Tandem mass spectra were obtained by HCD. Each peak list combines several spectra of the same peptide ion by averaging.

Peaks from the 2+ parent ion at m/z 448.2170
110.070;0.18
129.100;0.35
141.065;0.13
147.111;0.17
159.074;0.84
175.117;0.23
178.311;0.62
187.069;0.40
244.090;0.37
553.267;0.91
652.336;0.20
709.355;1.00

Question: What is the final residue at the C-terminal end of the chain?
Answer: R, that is, arginine.

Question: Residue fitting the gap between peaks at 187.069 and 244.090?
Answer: They sit 57.021 apart, and that matches glycine (G) (residue mass 57.021).

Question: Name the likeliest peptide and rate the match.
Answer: DAGVNTYR
Estimated probability: 0.99

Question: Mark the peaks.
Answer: 159.074 is a2+; 175.117 is y1+; 187.069 is b2+; 244.090 is b3+; 553.267 is y4+; 652.336 is y5+; 709.355 is y6+

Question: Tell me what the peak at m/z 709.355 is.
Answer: m/z 709.355 is identified as y6+, representing the last 6 residues (GVNTYR), charge 1+.

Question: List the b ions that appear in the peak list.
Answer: b2 and b3.

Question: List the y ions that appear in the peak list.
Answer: y1, y4, y5 and y6.

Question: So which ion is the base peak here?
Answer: m/z 709.355 corresponds to y6+, i.e. the last 6 residues (GVNTYR), charge 1+.